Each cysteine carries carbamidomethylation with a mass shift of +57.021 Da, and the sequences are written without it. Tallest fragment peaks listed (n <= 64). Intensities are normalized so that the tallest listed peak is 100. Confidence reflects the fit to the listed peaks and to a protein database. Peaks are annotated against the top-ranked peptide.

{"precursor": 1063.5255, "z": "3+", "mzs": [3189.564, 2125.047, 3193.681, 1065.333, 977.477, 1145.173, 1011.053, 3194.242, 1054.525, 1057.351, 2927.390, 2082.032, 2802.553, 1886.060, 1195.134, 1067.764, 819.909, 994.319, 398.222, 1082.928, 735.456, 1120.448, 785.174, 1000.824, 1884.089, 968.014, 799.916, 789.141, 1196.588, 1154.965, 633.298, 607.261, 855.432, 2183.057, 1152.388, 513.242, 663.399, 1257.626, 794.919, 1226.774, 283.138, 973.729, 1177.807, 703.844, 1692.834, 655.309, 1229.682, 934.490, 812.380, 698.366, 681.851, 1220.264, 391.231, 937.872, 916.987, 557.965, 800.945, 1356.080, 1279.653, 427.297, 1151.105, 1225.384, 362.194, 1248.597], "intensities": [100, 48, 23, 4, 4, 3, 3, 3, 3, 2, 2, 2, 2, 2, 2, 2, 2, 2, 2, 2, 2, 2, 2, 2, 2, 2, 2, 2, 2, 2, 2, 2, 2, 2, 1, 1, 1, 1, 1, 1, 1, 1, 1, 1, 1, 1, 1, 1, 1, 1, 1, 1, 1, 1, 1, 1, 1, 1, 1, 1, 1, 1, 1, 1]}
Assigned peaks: 391.231 (y3) | 398.222 (b3) | 513.242 (b4) | 819.909 (b14^2) | 855.432 (b15^2) | 977.477 (b8) | 1692.834 (b15-NH3) | 2927.390 (b25-H2O)
Likeliest peptide: FLHDHVDLQVSALYALQVHCYNSSFPK
Confidence in the match: strong
Modifications: only the fixed ones | Formula: C146H214N38O41S | Calculated mass: 3187.5549 Da | Error: -0.1 ppm | Bonds covered: 6 of 26 | Protein: Eukaryotic translation initiation factor 4 gamma 2 (Eif4g2, Q62448) | Residues: 818-844 | Residues the ladder does not order: F1-H3, H5-L8, Q9-Y14, L16-S24, F25-K27

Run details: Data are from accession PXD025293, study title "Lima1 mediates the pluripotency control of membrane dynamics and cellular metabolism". The sample derives from Mus musculus. The protease here was trypsin. Tandem mass spectra were obtained on timsTOF Pro. The peak lists were processed by MaxQuant, which moves fragments of known charge to their 1+ m/z.